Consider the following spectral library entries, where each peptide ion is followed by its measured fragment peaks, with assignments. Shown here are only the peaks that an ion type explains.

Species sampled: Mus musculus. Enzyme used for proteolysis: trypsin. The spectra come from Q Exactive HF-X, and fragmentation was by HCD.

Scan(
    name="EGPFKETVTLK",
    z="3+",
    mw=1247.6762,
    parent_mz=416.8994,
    mz_array=np.array([120.081, 129.102, 130.086, 147.113, 260.197, 266.113, 272.175, 361.244, 460.315, 561.358, 670.318, 690.399, 771.367, 818.494]),
    intensity_array=np.array([45, 100, 33, 69, 22, 34, 46, 39, 13, 8, 8, 9, 8, 3]),
    annotation=["imm(F)", "y1-H2O", "y1-NH3", "y1", "y2", "b3-H2O", "y5-H2O++", "y3", "y4", "y5", "b6-H2O", "y6", "b7-H2O", "y7"]
)
Match confidence: very high

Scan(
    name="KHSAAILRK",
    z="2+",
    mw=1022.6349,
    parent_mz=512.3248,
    mz_array=np.array([84.082, 86.097, 110.072, 129.103, 130.087, 147.113, 266.161, 303.214, 439.274, 448.277, 671.456, 758.489, 895.547]),
    intensity_array=np.array([65, 49, 47, 100, 30, 37, 9, 6, 15, 32, 9, 33, 7]),
    annotation=["imm(K-NH3)", "imm(L/I)", "imm(H)", "y1-H2O", "y1-NH3", "y1", "b2", "y2", "b8++", "y8++", "y6", "y7", "y8"]
)
Match confidence: very high

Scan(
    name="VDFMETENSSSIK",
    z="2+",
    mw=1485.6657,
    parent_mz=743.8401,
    mz_array=np.array([120.081, 129.102, 130.086, 147.113, 215.103, 251.122, 260.197, 279.117, 347.228, 362.172, 434.264, 521.296, 635.337, 865.416, 976.456, 994.467, 1125.509, 1272.584, 1387.600]),
    intensity_array=np.array([100, 50, 26, 48, 28, 20, 22, 8, 6, 33, 5, 6, 12, 50, 11, 36, 18, 7, 5]),
    annotation=["imm(F)", "y1-H2O", "y1-NH3", "y1", "b2", "FM-CO internal", "y2", "FM internal", "y3", "b3", "y4", "y5", "y6", "y8", "y9-H2O", "y9", "y10", "y11", "y12"]
)
Match confidence: very high

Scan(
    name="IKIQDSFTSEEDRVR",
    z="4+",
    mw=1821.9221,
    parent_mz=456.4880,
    mz_array=np.array([175.119, 215.647, 445.720, 496.243, 569.777, 604.289, 613.294, 734.837, 786.368, 872.429]),
    intensity_array=np.array([42, 22, 67, 100, 22, 9, 19, 11, 7, 19]),
    annotation=["y1", "y3++", "y7++", "y8++", "y9++", "y10-H2O++", "y10++", "y12++", "y6-NH3", "y7-H2O"]
)
Match confidence: very high